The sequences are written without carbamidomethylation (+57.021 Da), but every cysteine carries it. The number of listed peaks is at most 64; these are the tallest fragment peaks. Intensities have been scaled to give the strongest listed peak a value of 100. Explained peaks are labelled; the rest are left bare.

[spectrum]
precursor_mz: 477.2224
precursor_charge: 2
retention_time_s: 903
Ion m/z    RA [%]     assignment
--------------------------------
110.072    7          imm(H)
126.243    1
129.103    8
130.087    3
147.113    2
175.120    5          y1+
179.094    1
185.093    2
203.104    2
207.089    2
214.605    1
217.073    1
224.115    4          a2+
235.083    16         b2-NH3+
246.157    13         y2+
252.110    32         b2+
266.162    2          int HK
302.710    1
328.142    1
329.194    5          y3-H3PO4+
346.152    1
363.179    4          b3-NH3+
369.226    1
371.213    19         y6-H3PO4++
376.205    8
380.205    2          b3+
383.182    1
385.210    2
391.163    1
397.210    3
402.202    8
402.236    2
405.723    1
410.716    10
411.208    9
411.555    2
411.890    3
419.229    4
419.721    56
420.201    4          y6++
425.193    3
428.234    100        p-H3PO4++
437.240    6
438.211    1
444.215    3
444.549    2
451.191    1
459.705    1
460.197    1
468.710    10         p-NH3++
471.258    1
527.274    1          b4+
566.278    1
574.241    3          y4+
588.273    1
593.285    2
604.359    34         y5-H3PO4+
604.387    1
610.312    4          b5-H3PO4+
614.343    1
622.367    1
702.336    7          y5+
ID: NHKFT[+79.9663]AR
ID confidence: 99%
Competing matches: none found
Modifications: phosphorylation on T5 | Precursor error: +2.3 ppm | Explained intensity: 62% | Bonds covered: 6 of 6 | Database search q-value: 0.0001 | Measured neutral mass: 952.430 Da

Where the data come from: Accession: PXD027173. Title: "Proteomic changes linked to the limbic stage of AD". The sample is from Homo sapiens. Sample details: material: brain tissue, perirhinal cortex; clinical group: Alzheimer's disease (Braak stage III-IV); extract: Fe(III)-IMAC phosphopeptide enrichment. Digestion enzyme: trypsin. MS2 spectra: HCD, acquired on Q Exactive HF.